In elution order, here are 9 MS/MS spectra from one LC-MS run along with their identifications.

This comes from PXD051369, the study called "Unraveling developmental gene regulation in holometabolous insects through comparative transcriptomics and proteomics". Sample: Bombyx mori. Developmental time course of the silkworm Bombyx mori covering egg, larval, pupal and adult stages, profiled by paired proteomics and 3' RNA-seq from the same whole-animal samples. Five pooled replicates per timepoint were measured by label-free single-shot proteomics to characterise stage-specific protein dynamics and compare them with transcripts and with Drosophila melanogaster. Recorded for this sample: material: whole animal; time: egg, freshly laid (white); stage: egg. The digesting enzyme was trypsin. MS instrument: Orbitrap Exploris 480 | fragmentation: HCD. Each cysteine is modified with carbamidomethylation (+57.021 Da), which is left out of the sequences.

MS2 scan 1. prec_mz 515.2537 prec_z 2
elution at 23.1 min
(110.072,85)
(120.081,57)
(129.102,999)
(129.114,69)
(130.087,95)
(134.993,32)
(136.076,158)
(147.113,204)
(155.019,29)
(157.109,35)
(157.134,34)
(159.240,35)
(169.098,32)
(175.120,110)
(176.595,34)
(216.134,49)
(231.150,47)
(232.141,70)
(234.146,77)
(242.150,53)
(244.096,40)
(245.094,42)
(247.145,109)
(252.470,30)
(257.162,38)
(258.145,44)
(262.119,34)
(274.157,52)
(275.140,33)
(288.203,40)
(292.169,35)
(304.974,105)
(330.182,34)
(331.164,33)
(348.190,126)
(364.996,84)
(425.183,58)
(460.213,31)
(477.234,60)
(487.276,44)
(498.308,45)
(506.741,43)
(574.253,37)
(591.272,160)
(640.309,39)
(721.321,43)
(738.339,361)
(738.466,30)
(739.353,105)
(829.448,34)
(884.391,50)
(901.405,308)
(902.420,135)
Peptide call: KYFNENSK
Certainty: 99%
Chemical formula: C46H68N12O15 | Bonds covered: 7 of 7 | Observed mass: 1028.493 Da | Order not shown by the fragments: none
Fragment matches:
* 147.113 = y1 +K
* 234.146 = y2 +S
* 348.190 = y3 +N
* 477.234 = y4 +E
* 591.272 = y5 +N
* 738.339 = y6 +F
* 901.405 = y7 +Y
* 292.169 = b2 +KY
* 129.102 = y1-H2O
* 130.087 = y1-NH3
* 216.134 = y2-H2O
* 330.182 = y3-H2O
* 331.164 = y3-NH3
* 574.253 = y5-NH3
* 721.321 = y6-NH3
* 884.391 = y7-NH3
* 274.157 = b2-H2O
* 275.140 = b2-NH3
* 506.741 = prec-NH3++
* 244.096 = internal-NE
* 262.119 = internal-FN
* 425.183 = internal-YFN
* 120.081 = imm. F
* 136.076 = imm. Y

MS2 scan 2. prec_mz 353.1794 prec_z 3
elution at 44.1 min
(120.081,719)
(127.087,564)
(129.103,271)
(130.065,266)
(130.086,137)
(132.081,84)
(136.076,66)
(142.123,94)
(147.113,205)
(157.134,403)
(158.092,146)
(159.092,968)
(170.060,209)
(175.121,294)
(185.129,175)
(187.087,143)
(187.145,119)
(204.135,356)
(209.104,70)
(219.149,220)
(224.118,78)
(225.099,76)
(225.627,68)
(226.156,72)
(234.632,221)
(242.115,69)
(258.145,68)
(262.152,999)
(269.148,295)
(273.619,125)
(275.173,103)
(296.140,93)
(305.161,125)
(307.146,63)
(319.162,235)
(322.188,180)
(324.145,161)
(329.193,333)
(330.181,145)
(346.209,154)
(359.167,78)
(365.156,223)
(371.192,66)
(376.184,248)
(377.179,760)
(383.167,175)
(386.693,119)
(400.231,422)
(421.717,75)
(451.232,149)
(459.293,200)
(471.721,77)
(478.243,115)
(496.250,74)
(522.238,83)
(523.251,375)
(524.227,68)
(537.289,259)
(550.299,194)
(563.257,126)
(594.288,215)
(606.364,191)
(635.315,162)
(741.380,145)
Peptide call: VWHLTNCK
Certainty: 90%
Chemical formula: C47H72N14O12S | Bonds covered: 5 of 7 | Observed mass: 1056.516 Da | Order not shown by the fragments: V1-W2, T5-N6
Fragment matches:
* 147.113 = y1 +K
* 307.146 = y2 +C
* 522.238 = y4 +TN
* 635.315 = y5 +L
* 386.693 = y6++ +H
* 129.103 = y1-H2O
* 130.086 = y1-NH3
* 159.092 = imm. W
Probably mixed in: ITTGFHAPGR, charge 3, m/z 352.86; its peaks: y1 175.121, y3 329.193, y4 400.231, y5 537.289, y7 741.380

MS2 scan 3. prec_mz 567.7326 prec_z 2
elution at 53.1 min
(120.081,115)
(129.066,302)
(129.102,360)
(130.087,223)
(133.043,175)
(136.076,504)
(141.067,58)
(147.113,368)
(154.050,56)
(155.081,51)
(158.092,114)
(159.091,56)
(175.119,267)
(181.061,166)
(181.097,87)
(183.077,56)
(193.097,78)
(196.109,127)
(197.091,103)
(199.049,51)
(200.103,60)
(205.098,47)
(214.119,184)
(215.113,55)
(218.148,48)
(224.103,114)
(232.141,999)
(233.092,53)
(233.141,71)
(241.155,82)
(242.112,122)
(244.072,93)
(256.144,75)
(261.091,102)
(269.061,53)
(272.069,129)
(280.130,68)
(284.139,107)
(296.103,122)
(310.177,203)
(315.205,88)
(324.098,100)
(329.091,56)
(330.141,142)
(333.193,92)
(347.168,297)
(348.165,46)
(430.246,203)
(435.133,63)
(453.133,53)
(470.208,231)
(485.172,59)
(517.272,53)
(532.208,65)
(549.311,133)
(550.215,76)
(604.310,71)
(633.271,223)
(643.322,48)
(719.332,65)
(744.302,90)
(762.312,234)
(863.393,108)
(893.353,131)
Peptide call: [-17.0265]-QCGSDSSPWK
Certainty: 99%
Chemical formula: C47H67N13O18S | Bonds covered: 8 of 9 | Protein's organism: Bombyx mori | Observed mass: 1133.451 Da | Order not shown by the fragments: Q1-C2
Fragment matches:
* 147.113 = y1 +K
* 333.193 = y2 +W
* 430.246 = y3 +P
* 517.272 = y4 +S
* 604.310 = y5 +S
* 719.332 = y6 +D
* 863.393 = y8 +GS
* 272.069 = b2 +[-17.0265]-QC
* 329.091 = b3 +G
* 129.102 = y1-H2O
* 130.087 = y1-NH3
* 244.072 = a2
* 133.043 = imm. C(cam)
* 159.091 = imm. W

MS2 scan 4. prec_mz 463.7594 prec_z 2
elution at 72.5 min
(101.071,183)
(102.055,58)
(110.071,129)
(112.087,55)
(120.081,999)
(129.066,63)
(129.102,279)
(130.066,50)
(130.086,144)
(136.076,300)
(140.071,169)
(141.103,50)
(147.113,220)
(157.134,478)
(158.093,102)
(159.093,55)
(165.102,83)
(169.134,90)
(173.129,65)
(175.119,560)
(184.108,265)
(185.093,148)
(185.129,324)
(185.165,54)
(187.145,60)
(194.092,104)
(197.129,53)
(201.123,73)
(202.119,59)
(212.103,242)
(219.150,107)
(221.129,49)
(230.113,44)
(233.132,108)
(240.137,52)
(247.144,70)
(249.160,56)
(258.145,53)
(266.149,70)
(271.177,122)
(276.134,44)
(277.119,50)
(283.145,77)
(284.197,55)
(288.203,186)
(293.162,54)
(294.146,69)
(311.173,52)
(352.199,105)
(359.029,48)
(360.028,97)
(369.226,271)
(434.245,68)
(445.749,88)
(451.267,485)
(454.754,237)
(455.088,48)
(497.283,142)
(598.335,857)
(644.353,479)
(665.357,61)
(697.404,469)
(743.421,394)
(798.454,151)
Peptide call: QTVFYLR
Certainty: 99%
Chemical formula: C44H67N11O11 | Bonds covered: 6 of 6 | Protein's organism: Bombyx mori | Observed mass: 925.504 Da | Order not shown by the fragments: none
Fragment matches:
* 175.119 = y1 +R
* 288.203 = y2 +L
* 451.267 = y3 +Y
* 598.335 = y4 +F
* 697.404 = y5 +V
* 798.454 = y6 +T
* 230.113 = b2 +QT
* 158.093 = y1-NH3
* 271.177 = y2-NH3
* 434.245 = y3-NH3
* 212.103 = b2-H2O
* 311.173 = b3-H2O
* 101.071 = a1
* 202.119 = a2
* 454.754 = prec-H2O++
* 173.129 = internal-TV-CO
* 201.123 = internal-TV
* 219.150 = internal-VF-CO
* 247.144 = internal-VF
* 112.087 = imm. R-NH3
* 120.081 = imm. F
* 136.076 = imm. Y

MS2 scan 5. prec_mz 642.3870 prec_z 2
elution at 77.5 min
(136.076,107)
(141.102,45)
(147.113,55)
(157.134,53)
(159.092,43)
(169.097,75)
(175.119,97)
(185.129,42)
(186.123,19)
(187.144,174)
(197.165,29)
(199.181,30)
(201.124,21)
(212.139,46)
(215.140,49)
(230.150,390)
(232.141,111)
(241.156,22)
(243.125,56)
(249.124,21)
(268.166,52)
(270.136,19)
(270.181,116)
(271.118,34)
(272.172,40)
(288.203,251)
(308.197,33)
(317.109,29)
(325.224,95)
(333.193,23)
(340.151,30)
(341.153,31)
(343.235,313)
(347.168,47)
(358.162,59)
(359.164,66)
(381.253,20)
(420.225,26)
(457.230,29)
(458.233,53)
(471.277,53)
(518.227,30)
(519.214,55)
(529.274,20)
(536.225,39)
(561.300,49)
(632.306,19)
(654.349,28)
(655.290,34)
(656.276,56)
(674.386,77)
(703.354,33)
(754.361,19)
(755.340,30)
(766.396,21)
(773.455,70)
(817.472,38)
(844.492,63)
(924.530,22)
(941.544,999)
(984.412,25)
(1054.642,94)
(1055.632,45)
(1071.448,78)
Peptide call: TKIPAVLSADLR
Certainty: 99%
Chemical formula: C57H102N16O17 | Bonds covered: 8 of 11 | Protein's organism: Bombyx mori | Observed mass: 1282.759 Da | Order not shown by the fragments: T1-K2, S8-D10
Fragment matches:
* 175.119 = y1 +R
* 288.203 = y2 +L
* 561.300 = y5 +SAD
* 674.386 = y6 +L
* 773.455 = y7 +V
* 844.492 = y8 +A
* 941.544 = y9 +P
* 471.277 = y9++
* 230.150 = b2 +TK
* 343.235 = b3 +I
* 212.139 = b2-H2O
* 325.224 = b3-H2O
* 141.102 = internal-PA-CO
* 169.097 = internal-PA
* 201.124 = internal-LS
* 268.166 = internal-PAV
* 381.253 = internal-IPAV

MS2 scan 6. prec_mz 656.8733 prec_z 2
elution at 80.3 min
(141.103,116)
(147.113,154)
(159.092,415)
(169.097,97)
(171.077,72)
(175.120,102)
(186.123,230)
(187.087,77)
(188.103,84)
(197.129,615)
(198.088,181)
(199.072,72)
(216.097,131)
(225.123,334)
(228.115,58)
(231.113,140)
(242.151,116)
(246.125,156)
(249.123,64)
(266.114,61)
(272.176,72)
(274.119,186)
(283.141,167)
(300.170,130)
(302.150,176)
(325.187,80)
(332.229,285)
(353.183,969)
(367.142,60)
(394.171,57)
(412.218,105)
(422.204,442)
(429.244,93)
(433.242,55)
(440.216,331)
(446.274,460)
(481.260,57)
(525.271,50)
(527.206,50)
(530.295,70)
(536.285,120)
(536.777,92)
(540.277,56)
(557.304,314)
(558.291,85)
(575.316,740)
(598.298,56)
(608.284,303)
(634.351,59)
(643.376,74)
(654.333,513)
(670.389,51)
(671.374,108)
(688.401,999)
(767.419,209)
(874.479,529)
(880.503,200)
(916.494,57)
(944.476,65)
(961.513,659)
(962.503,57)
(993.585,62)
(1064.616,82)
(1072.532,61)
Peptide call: FTALLLPSGTHR
Certainty: 90%
Chemical formula: C60H97N17O16 | Bonds covered: 6 of 11 | Protein's organism: Bombyx mori | Observed mass: 1311.732 Da | Order not shown by the fragments: F1-T2, P7-H11
Fragment matches:
* 175.120 = y1 +R
* 654.333 = y6
* 767.419 = y7 +L
* 880.503 = y8 +L
* 993.585 = y9 +L
* 1064.616 = y10 +A
* 249.123 = b2 +FT
* 433.242 = b4 +AL
* 231.113 = b2-H2O
* 302.150 = b3-H2O

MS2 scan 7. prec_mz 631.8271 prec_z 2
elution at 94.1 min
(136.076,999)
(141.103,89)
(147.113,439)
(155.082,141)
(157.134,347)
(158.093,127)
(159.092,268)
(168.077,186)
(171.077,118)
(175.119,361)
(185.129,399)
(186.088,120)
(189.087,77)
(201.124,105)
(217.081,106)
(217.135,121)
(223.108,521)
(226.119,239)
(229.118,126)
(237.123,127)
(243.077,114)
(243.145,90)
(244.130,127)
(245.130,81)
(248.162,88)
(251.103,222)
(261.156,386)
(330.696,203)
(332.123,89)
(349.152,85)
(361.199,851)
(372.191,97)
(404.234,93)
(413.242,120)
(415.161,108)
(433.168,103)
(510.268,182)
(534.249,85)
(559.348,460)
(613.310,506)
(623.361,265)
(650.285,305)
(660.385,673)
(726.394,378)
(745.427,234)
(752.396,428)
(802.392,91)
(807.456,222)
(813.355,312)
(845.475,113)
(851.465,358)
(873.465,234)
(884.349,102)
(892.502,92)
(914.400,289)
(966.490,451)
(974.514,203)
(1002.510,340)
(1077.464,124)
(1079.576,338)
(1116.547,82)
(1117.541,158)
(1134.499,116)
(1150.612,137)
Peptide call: TDGPFWPTLTK
Certainty: 90%
Chemical formula: C60H87N13O17 | Bonds covered: 6 of 10 | Protein's organism: Bombyx mori | Observed mass: 1261.640 Da | Order not shown by the fragments: T1-D2, G3-P4, P7-L9
Fragment matches:
* 147.113 = y1 +K
* 248.162 = y2 +T
* 559.348 = y5 +PTL
* 745.427 = y6 +W
* 892.502 = y7 +F
* 217.081 = b2 +TD
* 1116.547 = b10
* 189.087 = a2
* 159.092 = imm. W
Probably mixed in: LALDVEIATYR, charge 2, m/z 632.35; its peaks: y1 175.119, b2 185.129, b4 413.242, y4 510.268, y6 752.396, y7 851.465, y8 966.490, y9 1079.576, y10 1150.612

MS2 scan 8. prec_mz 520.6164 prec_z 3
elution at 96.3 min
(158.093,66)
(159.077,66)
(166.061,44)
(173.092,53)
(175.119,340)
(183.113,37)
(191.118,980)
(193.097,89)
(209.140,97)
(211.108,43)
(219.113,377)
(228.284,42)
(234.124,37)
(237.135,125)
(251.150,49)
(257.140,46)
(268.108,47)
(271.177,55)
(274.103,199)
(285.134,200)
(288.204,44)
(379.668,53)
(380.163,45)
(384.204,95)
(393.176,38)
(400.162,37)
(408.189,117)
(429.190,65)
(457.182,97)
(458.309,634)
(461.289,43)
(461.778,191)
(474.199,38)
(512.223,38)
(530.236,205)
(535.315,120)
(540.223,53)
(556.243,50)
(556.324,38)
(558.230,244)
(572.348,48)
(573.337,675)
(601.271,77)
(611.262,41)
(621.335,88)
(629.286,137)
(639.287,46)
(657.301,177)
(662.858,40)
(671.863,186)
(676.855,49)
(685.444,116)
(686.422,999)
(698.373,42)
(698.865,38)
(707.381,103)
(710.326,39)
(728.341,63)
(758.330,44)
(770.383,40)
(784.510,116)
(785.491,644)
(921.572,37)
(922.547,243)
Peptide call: FATGDFHVINGILR
Certainty: 99%
Chemical formula: C72H110N20O19 | Bonds covered: 8 of 13 | Protein's organism: Bombyx mori | Observed mass: 1558.827 Da | Order not shown by the fragments: F1-A2, T3-F6, G11-I12
Fragment matches:
* 175.119 = y1 +R
* 288.204 = y2 +L
* 458.309 = y4 +GI
* 572.348 = y5 +N
* 685.444 = y6 +I
* 784.510 = y7 +V
* 921.572 = y8 +H
* 461.289 = y8++
* 219.113 = b2 +FA
* 639.287 = b6
* 158.093 = y1-NH3
* 271.177 = y2-NH3
* 662.858 = y12-NH3++
* 698.373 = y13-NH3++
* 474.199 = b5-H2O
* 758.330 = b7-H2O
* 379.668 = b7-H2O++
* 191.118 = a2
* 274.103 = internal-TGD
* 384.204 = internal-FHV
* 400.162 = internal-DFH
* 457.182 = internal-GDFH

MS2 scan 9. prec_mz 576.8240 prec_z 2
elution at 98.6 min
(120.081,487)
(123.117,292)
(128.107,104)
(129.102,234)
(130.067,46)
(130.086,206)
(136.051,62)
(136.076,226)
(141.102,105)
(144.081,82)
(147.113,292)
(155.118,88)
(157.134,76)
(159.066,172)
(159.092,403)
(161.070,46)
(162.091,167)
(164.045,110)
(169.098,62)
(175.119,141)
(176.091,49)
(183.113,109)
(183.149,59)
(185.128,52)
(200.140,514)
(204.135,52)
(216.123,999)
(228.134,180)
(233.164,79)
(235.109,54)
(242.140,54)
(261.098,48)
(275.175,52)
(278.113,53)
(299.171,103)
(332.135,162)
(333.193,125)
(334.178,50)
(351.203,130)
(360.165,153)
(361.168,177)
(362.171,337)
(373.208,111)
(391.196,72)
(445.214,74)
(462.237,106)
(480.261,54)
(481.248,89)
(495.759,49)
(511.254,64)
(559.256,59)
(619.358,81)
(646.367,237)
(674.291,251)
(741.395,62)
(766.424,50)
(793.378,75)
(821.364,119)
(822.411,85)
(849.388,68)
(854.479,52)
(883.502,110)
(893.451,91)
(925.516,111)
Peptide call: NIAINYIFGK
Certainty: 99%
Chemical formula: C55H85N13O14 | Bonds covered: 6 of 9 | Protein's organism: Bombyx mori | Observed mass: 1151.633 Da | Order not shown by the fragments: N1-I2, N5-I7
Fragment matches:
* 147.113 = y1 +K
* 204.135 = y2 +G
* 351.203 = y3 +F
* 741.395 = y6 +NYI
* 854.479 = y7 +I
* 925.516 = y8 +A
* 228.134 = b2 +NI
* 299.171 = b3 +A
* 129.102 = y1-H2O
* 130.086 = y1-NH3
* 333.193 = y3-H2O
* 334.178 = y3-NH3
* 200.140 = a2
* 391.196 = internal-INY
* 462.237 = internal-AINY
* 481.248 = internal-YIFG
* 120.081 = imm. F
* 136.076 = imm. Y